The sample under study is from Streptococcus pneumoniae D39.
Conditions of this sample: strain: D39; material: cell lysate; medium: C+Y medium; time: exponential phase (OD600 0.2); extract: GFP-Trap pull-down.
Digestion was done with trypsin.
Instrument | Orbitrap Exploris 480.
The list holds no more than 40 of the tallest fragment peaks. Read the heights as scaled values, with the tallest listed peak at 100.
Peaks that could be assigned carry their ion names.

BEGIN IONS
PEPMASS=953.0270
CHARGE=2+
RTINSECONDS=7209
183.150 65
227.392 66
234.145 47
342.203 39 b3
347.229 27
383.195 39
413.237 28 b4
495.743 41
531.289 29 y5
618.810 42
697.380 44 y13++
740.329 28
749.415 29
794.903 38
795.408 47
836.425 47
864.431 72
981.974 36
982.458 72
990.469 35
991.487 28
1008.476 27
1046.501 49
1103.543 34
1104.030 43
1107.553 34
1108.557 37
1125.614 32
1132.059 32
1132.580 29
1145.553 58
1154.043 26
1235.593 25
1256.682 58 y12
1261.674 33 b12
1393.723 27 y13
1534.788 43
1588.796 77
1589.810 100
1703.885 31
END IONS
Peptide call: DLLAVHGAELLEIAQANK
Confidence: probable, 90%
Mods: none; Chemical formula: C84H141N23O27; Explained intensity: 15%; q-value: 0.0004; Protein match: Homoserine dehydrogenase (hom, A0A0H2ZNU7)